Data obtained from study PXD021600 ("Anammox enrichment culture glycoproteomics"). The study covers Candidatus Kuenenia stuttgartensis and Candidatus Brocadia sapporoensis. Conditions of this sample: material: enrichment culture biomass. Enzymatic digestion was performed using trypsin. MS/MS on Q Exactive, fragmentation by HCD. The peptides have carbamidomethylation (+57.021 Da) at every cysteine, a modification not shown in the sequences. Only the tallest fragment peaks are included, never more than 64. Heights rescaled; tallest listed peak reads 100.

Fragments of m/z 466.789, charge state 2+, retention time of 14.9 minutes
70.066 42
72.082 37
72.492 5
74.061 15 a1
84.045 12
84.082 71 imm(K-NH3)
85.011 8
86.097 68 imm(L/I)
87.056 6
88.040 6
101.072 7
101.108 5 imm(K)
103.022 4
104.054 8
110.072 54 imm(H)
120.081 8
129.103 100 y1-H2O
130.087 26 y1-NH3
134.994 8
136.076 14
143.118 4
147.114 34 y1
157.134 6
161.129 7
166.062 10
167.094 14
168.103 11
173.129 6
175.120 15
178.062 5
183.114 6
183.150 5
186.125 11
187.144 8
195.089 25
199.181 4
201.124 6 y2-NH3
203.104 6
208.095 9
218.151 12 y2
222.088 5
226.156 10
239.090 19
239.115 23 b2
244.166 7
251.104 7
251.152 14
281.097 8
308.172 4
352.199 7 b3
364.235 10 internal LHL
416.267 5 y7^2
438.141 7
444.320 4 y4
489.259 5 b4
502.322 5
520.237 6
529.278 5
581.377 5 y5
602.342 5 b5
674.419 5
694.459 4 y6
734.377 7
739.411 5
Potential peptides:
1. THLHLLAK (0.99)
Modified residues: none
Intensity explained: 52%
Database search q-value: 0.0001
From protein: Rubrerythrin diiron-binding domain-containing protein (KsCSTR_48460, Q1PVP7)
Location: 150-157
Taxon: Kuenenia stuttgartiensis
Neutral mass: 931.563 Da